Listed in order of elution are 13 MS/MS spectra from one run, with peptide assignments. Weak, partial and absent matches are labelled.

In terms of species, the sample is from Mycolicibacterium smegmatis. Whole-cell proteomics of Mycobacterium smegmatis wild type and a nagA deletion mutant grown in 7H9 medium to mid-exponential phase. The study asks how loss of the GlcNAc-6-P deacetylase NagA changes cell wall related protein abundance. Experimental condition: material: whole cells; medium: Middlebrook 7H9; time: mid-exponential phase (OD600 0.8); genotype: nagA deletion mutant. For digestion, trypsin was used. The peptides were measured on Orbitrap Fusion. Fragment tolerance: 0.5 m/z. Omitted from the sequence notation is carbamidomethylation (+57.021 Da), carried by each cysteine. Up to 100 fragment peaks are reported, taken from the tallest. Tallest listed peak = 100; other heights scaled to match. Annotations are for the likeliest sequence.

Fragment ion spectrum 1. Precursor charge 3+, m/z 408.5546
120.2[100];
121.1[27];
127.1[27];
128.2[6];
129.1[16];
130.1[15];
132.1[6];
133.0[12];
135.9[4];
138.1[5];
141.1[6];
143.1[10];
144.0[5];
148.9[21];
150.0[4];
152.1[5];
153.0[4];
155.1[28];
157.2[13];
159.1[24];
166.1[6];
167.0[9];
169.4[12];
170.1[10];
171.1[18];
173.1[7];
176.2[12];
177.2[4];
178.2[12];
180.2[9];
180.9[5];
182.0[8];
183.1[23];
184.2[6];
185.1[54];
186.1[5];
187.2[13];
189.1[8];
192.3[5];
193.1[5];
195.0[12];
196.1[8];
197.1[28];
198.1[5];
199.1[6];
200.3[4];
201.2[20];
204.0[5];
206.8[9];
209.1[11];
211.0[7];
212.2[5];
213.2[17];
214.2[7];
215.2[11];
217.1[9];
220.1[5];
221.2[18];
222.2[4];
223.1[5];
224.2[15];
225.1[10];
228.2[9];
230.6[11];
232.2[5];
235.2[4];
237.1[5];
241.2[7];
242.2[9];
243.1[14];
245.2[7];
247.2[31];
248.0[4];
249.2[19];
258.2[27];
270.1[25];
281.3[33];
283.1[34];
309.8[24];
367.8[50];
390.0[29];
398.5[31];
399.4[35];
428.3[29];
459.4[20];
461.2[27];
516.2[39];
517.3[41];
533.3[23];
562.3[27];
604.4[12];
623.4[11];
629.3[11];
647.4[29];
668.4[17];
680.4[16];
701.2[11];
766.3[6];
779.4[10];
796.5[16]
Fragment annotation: none
Peptide: none found
Neutral mass: 1222.642 Da

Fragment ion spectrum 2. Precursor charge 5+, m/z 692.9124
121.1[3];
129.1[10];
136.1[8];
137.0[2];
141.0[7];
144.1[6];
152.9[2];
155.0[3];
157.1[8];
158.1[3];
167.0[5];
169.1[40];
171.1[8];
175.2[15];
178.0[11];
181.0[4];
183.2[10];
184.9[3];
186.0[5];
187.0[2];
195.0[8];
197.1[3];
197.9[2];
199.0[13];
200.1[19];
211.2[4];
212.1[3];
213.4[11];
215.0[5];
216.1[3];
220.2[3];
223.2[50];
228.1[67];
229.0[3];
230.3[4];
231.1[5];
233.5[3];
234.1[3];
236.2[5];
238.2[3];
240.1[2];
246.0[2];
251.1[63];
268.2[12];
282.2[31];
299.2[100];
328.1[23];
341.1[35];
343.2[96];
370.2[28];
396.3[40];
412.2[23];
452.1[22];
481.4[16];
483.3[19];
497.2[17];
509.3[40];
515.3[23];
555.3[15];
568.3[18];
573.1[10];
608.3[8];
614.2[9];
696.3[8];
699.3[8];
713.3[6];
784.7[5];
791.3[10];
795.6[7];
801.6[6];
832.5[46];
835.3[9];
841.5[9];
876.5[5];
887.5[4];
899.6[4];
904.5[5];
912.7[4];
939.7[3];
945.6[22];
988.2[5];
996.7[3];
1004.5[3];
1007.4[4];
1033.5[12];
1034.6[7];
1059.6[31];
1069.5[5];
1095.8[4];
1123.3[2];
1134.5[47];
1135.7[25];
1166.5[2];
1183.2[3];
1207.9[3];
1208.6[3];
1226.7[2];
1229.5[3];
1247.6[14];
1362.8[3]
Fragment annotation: none
Peptide: no confident match
Neutral mass: 3459.526 Da

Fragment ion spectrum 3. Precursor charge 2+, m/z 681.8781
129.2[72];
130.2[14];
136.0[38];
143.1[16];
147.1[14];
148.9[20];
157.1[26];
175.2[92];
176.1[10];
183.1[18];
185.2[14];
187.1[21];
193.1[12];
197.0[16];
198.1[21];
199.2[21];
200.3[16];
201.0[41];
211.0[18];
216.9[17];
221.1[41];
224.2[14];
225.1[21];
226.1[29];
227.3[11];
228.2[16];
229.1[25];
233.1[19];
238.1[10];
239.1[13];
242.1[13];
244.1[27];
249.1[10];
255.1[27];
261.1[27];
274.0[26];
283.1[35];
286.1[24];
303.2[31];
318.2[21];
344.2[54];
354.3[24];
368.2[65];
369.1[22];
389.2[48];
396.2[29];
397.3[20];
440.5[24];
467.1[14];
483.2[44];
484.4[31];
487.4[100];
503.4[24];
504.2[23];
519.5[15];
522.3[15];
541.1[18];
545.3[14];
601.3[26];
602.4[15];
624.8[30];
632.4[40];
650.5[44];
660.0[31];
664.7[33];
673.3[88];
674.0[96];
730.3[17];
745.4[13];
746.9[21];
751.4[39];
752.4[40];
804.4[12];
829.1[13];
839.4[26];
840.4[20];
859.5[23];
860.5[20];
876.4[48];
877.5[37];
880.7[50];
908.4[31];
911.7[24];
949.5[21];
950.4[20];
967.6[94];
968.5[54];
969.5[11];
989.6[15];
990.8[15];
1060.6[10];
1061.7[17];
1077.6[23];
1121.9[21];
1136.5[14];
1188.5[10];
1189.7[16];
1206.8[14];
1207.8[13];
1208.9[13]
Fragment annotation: {"175.2": "y1 +R", "242.1": "b2 +QL", "389.2": "b3 +F", "1188.5": "b10", "157.1": "y1-H2O", "224.2": "b2-H2O", "225.1": "b2-NH3"}
Peptide: QLFTLSRNIDR
Est. probability: 25%
Close rivals: -
Neutral mass: 1361.742 Da

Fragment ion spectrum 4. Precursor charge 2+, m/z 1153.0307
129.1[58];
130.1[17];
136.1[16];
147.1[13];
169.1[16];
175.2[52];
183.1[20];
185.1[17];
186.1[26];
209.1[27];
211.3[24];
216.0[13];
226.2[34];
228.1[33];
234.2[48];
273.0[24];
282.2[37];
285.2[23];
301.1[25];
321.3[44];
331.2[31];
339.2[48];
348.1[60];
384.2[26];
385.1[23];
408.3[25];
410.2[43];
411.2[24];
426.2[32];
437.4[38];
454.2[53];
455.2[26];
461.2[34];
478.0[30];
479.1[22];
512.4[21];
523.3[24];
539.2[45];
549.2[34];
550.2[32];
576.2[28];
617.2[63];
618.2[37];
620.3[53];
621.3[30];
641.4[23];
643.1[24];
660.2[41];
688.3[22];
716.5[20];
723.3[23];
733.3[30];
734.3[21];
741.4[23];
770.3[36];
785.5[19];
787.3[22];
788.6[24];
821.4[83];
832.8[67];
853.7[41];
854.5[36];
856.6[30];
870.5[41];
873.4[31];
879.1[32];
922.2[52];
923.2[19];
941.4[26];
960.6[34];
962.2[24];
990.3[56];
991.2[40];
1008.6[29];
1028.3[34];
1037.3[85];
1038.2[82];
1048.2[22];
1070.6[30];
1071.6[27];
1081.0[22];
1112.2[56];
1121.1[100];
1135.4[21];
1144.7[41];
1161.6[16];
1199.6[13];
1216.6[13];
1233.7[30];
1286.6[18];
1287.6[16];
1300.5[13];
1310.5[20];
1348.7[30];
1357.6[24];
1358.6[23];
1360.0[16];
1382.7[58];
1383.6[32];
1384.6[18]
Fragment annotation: {"147.1": "y1 +K", "234.2": "y2 +S", "348.1": "y3 +N", "461.2": "y4 +I", "576.2": "y5 +D", "226.2": "b2 +KP", "339.2": "b3 +I", "410.2": "b4 +A", "539.2": "b5 +E", "741.4": "b7 +TT", "941.4": "b9 +EA", "1070.6": "b10 +E", "1233.7": "b11 +Y", "1348.7": "b12 +D", "129.1": "y1-H2O", "209.1": "b2-NH3", "321.3": "b3-H2O", "1216.6": "b11-NH3", "723.3": "y6 or b7-H2O", "870.5": "b8 or y7", "136.1": "imm Y"}
Peptide: KPIAETTEAEYDSM[Oxidation]FDINSK
Est. probability: 98%
Close rivals: -
Molecular formula: C99H153N23O38S
Protein match: Short-chain dehydrogenase/reductase SDR (MSMEI_4230, I7GBW4)
Residues: 100-119
Organism: Mycolicibacterium smegmatis
Neutral mass: 2304.047 Da

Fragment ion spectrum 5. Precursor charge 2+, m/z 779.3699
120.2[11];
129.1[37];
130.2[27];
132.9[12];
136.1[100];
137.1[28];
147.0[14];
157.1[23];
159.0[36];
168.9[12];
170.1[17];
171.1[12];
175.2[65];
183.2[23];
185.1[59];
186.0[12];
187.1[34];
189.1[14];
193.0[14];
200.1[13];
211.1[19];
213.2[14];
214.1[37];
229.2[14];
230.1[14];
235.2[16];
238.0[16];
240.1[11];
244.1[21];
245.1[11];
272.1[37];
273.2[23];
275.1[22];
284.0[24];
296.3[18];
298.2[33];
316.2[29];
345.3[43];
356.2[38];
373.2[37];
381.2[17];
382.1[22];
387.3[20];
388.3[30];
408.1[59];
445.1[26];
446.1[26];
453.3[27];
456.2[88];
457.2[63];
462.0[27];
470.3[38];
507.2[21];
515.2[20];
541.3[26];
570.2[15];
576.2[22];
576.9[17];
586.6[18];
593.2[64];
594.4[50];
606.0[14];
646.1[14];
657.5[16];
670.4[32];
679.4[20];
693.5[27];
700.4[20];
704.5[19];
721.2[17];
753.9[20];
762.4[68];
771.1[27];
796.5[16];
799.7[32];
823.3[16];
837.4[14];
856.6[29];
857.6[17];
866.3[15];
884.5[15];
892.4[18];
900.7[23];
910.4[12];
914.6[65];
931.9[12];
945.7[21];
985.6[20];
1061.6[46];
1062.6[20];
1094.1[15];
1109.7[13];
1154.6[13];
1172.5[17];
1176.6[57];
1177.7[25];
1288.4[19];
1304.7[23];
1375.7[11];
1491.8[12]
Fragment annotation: {"175.2": "y1 +R", "272.1": "y2 +P", "244.1": "b2 +QD", "345.3": "b3 +T", "657.5": "b7", "1172.5": "b12", "157.1": "y1-H2O", "1154.6": "b12-H2O"}
Peptide: QDTGSAPVPATM[Oxidation]NPR
Est. probability: 20%
Close rivals: GAEKAEGAAADVTPAEA, 5%
The evidence is split between these peptides.
Neutral mass: 1556.725 Da

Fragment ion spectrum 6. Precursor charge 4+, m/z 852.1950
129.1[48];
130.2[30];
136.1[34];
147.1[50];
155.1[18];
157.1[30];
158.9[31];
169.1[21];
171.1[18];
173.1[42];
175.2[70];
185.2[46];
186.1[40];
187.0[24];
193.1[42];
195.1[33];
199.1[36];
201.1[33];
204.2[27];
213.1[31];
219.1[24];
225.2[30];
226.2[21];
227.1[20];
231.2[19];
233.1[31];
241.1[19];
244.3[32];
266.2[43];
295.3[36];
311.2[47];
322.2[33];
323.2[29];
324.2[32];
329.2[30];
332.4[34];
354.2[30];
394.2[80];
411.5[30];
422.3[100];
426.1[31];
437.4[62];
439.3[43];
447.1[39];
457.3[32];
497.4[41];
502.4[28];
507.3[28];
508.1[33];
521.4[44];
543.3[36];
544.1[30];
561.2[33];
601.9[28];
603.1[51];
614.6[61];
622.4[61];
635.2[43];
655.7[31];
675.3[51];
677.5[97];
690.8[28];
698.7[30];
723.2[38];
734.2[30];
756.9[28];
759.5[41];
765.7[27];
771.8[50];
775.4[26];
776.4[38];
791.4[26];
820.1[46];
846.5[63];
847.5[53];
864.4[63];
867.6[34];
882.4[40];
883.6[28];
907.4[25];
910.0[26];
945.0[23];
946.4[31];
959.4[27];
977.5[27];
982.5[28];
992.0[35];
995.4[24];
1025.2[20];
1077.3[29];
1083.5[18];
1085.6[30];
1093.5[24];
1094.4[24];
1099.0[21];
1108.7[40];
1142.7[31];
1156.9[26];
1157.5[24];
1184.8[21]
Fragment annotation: {"147.1": "y1 +K", "204.2": "y2 +G", "332.4": "y3 +K", "447.1": "y4 +D", "561.2": "y5 +N", "775.4": "y7 +TL", "846.5": "y8 +A", "959.4": "y9 +I", "946.4": "y17++", "1156.9": "y22++", "1093.5": "y33+++", "439.3": "b5", "882.4": "b10", "1094.4": "b12 +IV", "129.1": "y1-H2O", "169.1": "b2-NH3", "977.5": "b11-H2O", "995.4": "b11 or y18++"}
Peptide: QGPGVVTAGDIVPPAGVTVHNPDMHIATLNDKGK
Est. probability: 99%
Close rivals: -
Molecular formula: C148H241N43O47S
Protein match: DNA-directed RNA polymerase subunit alpha (rpoA, A0QSL8)
Residues: 100-133
Organism: Mycolicibacterium smegmatis
Neutral mass: 3404.751 Da

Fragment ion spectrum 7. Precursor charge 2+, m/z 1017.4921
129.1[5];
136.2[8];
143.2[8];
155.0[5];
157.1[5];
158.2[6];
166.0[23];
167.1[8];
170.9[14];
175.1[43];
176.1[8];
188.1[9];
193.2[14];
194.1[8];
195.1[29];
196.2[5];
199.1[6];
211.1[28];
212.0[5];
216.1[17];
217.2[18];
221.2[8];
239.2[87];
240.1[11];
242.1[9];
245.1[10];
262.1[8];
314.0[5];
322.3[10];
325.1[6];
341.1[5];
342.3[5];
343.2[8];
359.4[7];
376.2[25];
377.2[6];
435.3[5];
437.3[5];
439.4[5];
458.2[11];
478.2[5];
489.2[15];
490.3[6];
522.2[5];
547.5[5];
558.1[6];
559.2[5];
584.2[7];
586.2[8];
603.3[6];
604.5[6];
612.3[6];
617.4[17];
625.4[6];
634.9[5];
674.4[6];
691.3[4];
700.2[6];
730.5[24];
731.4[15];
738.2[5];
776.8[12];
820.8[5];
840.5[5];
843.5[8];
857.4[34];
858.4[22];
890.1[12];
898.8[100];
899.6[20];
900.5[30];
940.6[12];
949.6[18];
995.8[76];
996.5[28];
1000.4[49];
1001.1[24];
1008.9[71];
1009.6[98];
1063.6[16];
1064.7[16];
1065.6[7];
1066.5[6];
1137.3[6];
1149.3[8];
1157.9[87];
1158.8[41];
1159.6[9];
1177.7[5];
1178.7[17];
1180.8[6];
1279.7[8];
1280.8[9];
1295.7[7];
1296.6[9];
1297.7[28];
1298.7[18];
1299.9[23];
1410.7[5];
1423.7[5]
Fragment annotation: {"175.1": "y1 +R", "322.3": "y2 +F", "857.4": "y6", "898.8": "y13++", "239.2": "b2 +HT", "1177.7": "b9", "157.1": "y1-H2O", "158.2": "y1-NH3", "996.5": "y7-NH3", "221.2": "b2-H2O", "612.3": "b5-H2O", "211.1": "a2", "1008.9": "precursor-H2O++", "136.2": "imm Y"}
Peptide: HTPFFNNYRPQFYFR
Est. probability: 75%
Close rivals: -
Neutral mass: 2032.970 Da

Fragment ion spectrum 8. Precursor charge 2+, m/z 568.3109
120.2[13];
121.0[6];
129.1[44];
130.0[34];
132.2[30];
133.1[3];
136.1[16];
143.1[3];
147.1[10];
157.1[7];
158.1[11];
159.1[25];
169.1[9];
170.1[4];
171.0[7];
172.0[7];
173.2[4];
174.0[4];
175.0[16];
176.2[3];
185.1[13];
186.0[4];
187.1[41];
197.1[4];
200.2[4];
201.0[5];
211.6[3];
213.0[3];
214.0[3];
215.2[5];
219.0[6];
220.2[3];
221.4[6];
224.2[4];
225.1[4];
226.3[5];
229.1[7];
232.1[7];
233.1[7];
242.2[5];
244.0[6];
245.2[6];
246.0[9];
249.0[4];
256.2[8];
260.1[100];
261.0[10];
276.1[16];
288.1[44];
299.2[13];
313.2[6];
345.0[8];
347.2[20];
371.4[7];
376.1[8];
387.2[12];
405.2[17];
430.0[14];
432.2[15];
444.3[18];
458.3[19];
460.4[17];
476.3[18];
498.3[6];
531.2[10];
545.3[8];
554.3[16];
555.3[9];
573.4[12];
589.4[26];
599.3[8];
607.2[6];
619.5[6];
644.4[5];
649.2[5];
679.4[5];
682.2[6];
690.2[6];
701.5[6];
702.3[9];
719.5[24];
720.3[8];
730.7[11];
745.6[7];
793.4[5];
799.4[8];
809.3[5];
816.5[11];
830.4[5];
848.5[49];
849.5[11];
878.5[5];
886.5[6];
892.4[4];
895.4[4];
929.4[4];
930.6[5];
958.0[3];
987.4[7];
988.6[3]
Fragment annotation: {"175.0": "y1 +R", "246.0": "y2 +A", "430.0": "y4 +AL", "531.2": "y5 +T", "644.4": "y6 +L", "878.5": "y8 +M[Oxidation]S", "405.2": "b3 +EKM[Oxidation]", "157.1": "y1-H2O", "229.1": "y2-NH3", "387.2": "b3-H2O"}
Peptide: EKM[Oxidation]SLTALAR
Est. probability: 80%
Close rivals: TWEFQALLK, 10%
The evidence is split between these peptides.
Neutral mass: 1134.607 Da

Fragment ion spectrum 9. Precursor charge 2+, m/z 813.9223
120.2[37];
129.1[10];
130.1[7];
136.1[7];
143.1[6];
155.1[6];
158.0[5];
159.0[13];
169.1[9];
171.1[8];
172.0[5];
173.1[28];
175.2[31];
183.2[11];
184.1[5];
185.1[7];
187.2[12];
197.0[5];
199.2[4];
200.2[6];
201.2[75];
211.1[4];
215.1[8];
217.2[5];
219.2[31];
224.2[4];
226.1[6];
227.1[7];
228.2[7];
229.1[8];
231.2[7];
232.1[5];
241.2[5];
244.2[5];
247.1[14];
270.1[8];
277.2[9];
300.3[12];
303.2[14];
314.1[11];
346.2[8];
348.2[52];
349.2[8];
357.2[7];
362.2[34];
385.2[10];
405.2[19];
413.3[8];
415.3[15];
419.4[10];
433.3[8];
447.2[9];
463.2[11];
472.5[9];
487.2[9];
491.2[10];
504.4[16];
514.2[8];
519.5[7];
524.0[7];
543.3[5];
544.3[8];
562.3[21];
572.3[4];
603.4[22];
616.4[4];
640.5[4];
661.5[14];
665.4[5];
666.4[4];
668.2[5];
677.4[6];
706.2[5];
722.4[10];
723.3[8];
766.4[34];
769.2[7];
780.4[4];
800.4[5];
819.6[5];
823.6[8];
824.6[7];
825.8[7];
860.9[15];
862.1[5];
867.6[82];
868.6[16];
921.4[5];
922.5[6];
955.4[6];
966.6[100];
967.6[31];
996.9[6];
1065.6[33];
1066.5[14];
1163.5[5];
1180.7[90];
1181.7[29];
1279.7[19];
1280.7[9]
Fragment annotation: {"175.2": "y1 +R", "1065.6": "y10", "463.2": "b4", "562.3": "b5 +V", "677.4": "b6 +D", "357.2": "y3-H2O", "346.2": "b3-H2O", "544.3": "b5-H2O", "1163.5": "b11-H2O", "136.1": "imm Y", "1066.5": "y10 iso1"}
Peptide: EHPVVDRYGGAATVR
Est. probability: 20%
Close rivals: PGAHRAPDRPGPAGNR selected as M+1, 20%
The evidence is split between these peptides.
Neutral mass: 1625.830 Da

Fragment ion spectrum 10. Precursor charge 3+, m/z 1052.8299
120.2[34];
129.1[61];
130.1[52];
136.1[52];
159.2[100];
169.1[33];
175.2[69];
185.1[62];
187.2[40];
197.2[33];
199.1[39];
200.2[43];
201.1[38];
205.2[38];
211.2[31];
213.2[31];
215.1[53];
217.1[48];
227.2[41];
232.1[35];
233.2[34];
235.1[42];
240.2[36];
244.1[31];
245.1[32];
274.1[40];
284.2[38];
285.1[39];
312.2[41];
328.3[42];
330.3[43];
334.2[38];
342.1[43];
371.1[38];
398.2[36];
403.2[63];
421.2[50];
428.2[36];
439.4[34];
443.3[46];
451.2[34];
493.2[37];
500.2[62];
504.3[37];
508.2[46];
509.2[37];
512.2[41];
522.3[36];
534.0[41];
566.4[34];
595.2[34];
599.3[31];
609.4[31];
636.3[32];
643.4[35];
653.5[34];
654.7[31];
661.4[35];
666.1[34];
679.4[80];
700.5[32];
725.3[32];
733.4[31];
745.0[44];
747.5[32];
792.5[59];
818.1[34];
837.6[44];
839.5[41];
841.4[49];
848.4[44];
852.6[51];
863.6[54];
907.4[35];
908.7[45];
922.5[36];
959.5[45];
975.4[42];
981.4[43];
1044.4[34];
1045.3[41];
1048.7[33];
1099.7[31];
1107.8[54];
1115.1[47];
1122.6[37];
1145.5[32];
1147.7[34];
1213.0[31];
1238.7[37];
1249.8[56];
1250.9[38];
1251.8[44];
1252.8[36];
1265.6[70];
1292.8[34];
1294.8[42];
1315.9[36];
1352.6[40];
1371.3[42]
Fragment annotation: {"175.2": "y1 +R", "451.2": "y3 +IY", "566.4": "y4 +D", "679.4": "y5 +L", "792.5": "y6 +L", "863.6": "y7 +A", "1265.6": "y11", "1352.6": "y12 +S", "1099.7": "y20++", "1238.7": "y22++ +MM[Oxidation]", "205.2": "b2 +FG", "959.5": "b8", "852.6": "b15++", "1147.7": "b21++", "136.1": "imm Y"}
Peptide: FGFSEIMM[Oxidation]GTLEKDTTSGTDEALLDIYR
Est. probability: 50%
Close rivals: FGFSEIM[Oxidation]MGTLEKDTTSGTDEALLDIYR, 50%
Localization is not certain.
Protein match: DNA-directed RNA polymerase subunit beta (rpoB, P60281)
Residues: 243-270
Organism: Mycolicibacterium smegmatis
Neutral mass: 3155.468 Da

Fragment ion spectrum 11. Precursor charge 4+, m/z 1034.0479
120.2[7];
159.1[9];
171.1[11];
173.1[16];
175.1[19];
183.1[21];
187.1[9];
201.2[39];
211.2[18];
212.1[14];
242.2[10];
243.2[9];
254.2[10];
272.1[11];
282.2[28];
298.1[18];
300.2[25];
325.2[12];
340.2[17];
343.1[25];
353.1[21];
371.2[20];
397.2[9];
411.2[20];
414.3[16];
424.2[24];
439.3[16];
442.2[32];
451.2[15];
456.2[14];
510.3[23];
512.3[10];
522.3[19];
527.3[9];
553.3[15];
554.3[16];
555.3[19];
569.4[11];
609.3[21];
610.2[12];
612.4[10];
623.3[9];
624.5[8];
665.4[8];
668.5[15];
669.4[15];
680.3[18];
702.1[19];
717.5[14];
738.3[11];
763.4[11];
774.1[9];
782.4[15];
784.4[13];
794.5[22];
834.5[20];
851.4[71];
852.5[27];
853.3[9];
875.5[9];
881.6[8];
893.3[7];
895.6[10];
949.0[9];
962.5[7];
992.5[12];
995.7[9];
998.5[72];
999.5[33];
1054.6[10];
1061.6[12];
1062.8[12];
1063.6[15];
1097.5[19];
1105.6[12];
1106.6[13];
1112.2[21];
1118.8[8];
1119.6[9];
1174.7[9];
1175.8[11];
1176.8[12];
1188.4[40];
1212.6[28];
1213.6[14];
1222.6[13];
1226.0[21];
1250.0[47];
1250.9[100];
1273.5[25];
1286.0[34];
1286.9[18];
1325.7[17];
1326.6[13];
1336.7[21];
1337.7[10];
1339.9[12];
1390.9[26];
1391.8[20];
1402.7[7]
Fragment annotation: none
Peptide: no confident match
Neutral mass: 4132.162 Da

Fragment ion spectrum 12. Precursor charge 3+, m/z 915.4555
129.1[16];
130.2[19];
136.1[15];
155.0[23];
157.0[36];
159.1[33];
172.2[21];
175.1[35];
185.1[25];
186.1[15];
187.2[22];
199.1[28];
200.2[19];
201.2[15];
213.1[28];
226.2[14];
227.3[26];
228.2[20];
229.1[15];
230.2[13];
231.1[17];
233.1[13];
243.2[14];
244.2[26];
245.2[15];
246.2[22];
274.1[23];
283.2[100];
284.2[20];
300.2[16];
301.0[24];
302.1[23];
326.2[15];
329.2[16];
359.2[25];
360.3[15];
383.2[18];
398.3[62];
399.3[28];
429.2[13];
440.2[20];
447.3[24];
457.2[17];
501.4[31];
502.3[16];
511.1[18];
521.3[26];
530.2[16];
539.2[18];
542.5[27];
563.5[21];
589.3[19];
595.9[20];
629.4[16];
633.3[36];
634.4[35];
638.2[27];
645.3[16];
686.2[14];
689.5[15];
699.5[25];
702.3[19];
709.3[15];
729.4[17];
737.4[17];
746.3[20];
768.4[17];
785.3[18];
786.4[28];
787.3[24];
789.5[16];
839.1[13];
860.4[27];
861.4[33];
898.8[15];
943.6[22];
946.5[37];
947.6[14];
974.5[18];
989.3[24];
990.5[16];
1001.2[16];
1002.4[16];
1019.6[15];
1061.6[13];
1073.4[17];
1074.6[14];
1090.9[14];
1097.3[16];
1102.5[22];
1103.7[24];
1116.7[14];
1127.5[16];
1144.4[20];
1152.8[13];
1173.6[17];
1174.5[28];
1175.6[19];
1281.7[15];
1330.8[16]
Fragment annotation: {"175.1": "y1 +R", "447.3": "y4 +NSA", "633.3": "y6 +AD", "746.3": "y7 +L", "860.4": "y8 +N", "989.3": "y9 +E", "1102.5": "y10 +I", "1173.6": "y11 +A", "786.4": "b18++", "157.0": "y1-H2O", "429.2": "y4-H2O", "440.2": "b5-H2O", "539.2": "b6-H2O", "246.2": "y2 or b3", "990.5": "y9 iso1"}
Peptide: SGTPDVAGVVAM[Oxidation]ATAAGVAIENLADNSAR
Est. probability: 90%
Close rivals: -
Molecular formula: C113H190N34O43S
Neutral mass: 2743.345 Da

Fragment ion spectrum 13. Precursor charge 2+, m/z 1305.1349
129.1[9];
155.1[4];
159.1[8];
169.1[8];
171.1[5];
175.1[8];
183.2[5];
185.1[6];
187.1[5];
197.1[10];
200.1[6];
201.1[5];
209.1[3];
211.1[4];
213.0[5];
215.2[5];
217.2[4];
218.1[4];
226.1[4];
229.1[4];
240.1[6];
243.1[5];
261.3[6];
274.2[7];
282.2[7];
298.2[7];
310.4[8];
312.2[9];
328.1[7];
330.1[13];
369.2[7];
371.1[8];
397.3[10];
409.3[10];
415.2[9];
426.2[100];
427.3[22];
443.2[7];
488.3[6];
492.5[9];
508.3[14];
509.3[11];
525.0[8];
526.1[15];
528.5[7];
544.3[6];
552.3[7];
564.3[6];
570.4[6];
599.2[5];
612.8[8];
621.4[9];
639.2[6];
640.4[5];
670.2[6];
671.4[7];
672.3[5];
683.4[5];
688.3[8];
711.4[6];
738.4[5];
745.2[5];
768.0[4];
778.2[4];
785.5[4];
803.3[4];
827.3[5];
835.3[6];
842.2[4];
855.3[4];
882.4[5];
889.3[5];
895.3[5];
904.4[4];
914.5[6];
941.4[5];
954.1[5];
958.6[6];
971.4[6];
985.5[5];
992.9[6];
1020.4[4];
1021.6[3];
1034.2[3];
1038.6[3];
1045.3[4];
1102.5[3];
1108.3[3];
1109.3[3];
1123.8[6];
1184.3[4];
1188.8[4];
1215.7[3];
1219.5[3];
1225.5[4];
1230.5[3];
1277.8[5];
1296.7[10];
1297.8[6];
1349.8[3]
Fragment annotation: {"175.1": "y1 +R", "426.2": "y4 +PGP", "688.3": "y6 +FD", "985.5": "y9 +LAI", "217.2": "b2 +ES", "330.1": "b3 +L", "443.2": "b4 +L", "544.3": "b5 +T", "409.3": "y4-NH3", "671.4": "y6-NH3", "526.1": "b5-H2O", "415.2": "a4", "914.5": "a9", "312.2": "b3-H2O or y3-NH3", "427.3": "y4 iso1"}
Peptide: ESLLTLMGPSDM[Oxidation]FGELAIFDPGPR
Est. probability: 80%
Close rivals: ESLLTLM[Oxidation]GPSDMFGELAIFDPGPR, 10%
Localization is not certain.
Protein match: CRP-like cAMP-activated global transcriptional regulator (MSMEG_0539, A0QPW2)
Residues: 66-89
Organism: Mycolicibacterium smegmatis
Neutral mass: 2608.255 Da